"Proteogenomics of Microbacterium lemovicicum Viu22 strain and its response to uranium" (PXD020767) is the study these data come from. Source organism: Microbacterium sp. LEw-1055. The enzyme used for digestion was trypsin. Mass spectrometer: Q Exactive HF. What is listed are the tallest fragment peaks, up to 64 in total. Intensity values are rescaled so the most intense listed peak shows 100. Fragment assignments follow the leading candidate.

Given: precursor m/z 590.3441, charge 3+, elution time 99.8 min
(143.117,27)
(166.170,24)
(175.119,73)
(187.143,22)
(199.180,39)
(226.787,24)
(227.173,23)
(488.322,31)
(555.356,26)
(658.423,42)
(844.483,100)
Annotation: 175.119 y1, 488.322 y4, 658.423 y6, 844.483 y8, 227.173 b2, 199.180 a2
Proposed sequence: LLAEQVGTIGEGLTLVR (very likely, 90%)
Mods: none
Molecular formula: C78H137N21O25
Precursor mass error: +0.6 ppm
Matched intensity: 71%
Residues whose order the peaks leave open: A3-I9, G10-E11, G12-L13, T14-V16